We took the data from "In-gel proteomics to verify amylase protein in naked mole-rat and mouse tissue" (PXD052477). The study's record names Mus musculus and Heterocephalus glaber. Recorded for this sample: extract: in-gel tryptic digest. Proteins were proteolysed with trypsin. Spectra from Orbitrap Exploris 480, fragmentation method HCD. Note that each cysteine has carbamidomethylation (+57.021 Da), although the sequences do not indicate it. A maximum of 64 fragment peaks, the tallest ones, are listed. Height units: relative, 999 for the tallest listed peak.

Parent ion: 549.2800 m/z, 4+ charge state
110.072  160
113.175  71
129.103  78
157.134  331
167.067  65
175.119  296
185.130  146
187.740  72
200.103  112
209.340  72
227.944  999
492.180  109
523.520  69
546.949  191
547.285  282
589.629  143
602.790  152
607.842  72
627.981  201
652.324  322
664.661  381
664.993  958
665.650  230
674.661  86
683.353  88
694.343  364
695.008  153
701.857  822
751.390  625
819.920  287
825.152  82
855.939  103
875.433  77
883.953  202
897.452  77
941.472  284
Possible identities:
1) LAQDGAHVVVSSRNQENVDR: very high, 99%
Modifications: none
Chemical formula: C89H148N32O33
Share of listed intensity explained: 57%
Backbone bonds with an ion: 10 of 19
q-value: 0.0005
Neutral mass: 2193.091 Da
Order not shown by the fragments: G5-A6, S11-D19
Fragment assignments: 175.12 y1 +R; 602.79 y10++; 652.32 y11++ +V; 701.86 y12++ +V; 751.39 y13++ +V; 819.92 y14++ +H; 546.95 y14+++; 883.95 y16++ +GA; 589.63 y16+++; 941.47 y17++ +D; 627.98 y17+++; 694.34 y19+++ +AQ; 185.13 b2 +LA; 875.43 y16-NH3++; 157.13 a2; 200.10 int(AQ); 110.07 immonium H; 547.29 y14+++ 13C